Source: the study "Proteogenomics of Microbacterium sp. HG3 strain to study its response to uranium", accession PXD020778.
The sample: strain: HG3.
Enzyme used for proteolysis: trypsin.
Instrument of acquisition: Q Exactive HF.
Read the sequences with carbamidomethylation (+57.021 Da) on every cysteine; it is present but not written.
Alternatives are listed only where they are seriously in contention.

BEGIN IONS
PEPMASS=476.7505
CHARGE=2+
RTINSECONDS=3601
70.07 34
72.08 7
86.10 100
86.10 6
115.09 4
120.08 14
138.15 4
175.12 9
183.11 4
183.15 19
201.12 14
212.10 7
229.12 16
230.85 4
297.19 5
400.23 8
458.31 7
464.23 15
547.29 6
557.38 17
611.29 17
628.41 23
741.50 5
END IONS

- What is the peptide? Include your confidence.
  #1 LDLFAM(ox)AR, 0.99

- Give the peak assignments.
  y(1) 175.12, y(4) 464.23, y(5) 611.29, b(2) 229.12, y(4)-CH4SO 400.23, y(5)-CH4SO 547.29, a(2) 201.12, imm(L/I) 86.10, imm(F) 120.08
Probable co-eluting peptide: GGPIAVGLLR (2+, m/z 476.80): b(3) 212.10, y(4) 458.31, y(5) 557.38, y(6) 628.41, y(7) 741.50